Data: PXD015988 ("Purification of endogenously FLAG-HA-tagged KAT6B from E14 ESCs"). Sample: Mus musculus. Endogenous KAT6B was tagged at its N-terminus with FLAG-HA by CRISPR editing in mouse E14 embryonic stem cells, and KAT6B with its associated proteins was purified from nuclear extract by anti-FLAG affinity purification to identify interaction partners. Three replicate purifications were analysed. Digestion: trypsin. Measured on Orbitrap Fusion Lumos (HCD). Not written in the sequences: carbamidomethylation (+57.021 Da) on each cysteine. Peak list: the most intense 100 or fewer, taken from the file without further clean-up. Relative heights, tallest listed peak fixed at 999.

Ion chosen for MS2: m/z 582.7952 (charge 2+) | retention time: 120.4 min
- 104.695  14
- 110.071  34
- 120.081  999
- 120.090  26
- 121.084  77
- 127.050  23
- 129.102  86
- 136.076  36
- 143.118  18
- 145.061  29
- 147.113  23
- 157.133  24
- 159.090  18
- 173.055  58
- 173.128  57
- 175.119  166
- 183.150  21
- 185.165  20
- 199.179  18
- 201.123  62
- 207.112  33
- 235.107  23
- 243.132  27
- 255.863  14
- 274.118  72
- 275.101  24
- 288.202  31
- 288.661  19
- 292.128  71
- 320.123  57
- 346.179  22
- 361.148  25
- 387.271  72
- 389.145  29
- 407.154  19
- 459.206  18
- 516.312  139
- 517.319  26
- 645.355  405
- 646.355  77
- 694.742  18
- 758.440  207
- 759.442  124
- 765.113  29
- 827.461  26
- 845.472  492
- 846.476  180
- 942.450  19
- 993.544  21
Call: N[Deamidated]GFSLEEVLR [almost certain, 98%]
Chemical formula: C51H81N13O18
Error: -5.5 ppm
Share of listed intensity explained: 85%
Backbone bonds with an ion: 8 of 9
Species: Mus musculus
Observed mass: 1163.576 Da
Order not shown by the fragments: N1-G2
Peak assignments:
175.119: y1
288.202: y2
387.271: y3
516.312: y4
645.355: y5
758.440: y6
845.472: y7
173.055: b2
320.123: b3
407.154: b4
827.461: y7-H2O
389.145: b4-H2O
145.061: a2
292.128: a3
173.128: internal SL-CO
201.123: internal SL
207.112: internal FS-CO
235.107: internal FS
243.132: internal LE
459.206: internal SLEE
120.081: imm. F
121.084: imm. F 13C
517.319: y4 13C
646.355: y5 13C
759.442: y6 13C
846.476: y7 13C